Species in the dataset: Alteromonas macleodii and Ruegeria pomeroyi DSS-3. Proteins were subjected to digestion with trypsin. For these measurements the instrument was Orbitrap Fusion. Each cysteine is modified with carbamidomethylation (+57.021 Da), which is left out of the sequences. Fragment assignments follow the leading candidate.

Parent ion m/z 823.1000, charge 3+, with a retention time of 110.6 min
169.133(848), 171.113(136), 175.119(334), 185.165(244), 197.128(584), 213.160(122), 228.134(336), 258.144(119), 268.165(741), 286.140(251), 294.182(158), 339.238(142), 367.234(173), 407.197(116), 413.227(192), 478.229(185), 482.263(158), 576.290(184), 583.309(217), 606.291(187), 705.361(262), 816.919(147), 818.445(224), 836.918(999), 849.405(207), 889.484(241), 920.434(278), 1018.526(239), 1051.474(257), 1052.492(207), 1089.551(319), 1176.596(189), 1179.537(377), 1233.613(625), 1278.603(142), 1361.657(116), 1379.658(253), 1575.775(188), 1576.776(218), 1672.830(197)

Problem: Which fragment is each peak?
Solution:
175.119: y1
413.227: y3
576.290: y4
849.405: y6
920.434: y7
1051.474: y8
1179.537: y9
1278.603: y10
1379.658: y11
1575.775: y13
1672.830: y14
836.918: y14²⁺
213.160: b2
1361.657: y11-H2O
185.165: a2
268.165: int. PVA
294.182: int. PPV
367.234: int. VPVA
482.263: int. PVAVD
583.309: int. PVAVDT
1576.776: y13 isotope

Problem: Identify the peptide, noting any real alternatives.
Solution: LVPVAVDTPPVTVQMACLYTHR
Confidence: firm, 99%
Probably mixed in: ADVQGSAEAIVQAMEK (2+), giving b3 286.140, y3 407.197, y4 478.229, y5 606.291, y6 705.361, y7 818.445, y8 889.484, y9 1018.526, y11 1176.596, y12 1233.613